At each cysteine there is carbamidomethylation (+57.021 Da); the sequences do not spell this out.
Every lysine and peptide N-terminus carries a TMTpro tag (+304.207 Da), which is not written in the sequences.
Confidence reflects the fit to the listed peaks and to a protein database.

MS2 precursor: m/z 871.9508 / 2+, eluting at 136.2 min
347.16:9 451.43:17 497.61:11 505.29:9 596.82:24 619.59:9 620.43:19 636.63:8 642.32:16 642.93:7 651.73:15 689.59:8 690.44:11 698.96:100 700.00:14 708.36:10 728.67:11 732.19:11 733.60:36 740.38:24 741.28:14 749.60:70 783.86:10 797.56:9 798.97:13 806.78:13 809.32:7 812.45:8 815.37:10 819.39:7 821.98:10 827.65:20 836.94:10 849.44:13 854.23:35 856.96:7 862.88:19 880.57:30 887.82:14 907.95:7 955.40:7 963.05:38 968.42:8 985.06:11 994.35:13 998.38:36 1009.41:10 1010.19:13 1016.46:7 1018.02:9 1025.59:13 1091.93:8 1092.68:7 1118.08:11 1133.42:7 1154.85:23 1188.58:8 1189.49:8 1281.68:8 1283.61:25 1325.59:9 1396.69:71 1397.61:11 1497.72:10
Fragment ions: {"y3 +TNL": 347.16, "y6 +CEI": 749.60, "b2 +SL": 505.29, "b3 +D": 620.43, "b4 +L": 733.60, "b5 +F": 880.57, "b8 +NCE": 1283.61, "b9 +I": 1396.69, "b10 +T": 1497.72, "p-H2O²⁺": 862.88, "b9 iso1": 1397.61}
Top candidate: SLDLFNCEITNL - 99%
PTMs: only the fixed ones
Chemical formula: C70[13C]7H124N16[15N]2O25S
Error: -0.6 ppm
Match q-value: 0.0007
Source protein: Acidic leucine-rich nuclear phosphoprotein 32 family member E (Anp32e, P97822)
Species: Mus musculus
Order not shown by the fragments: S1-L2, C7-E8, N11-L12

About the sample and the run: The specimen is from Mus musculus. Half retinas extracted in methanol:acetonitrile:water, protein pellets resolubilized, reduced, alkylated, trypsin digested, C18 cleaned, TMTpro 16-plex labelled with pooled carrier; nanoLC 180 min on Orbitrap Eclipse with FAIMS, SPS MS3 real-time search, positive mode. The digestion used trypsin. Recorded with CID fragmentation (instrument: Orbitrap Eclipse). MS2 resolution: low (0.5 m/z tolerance).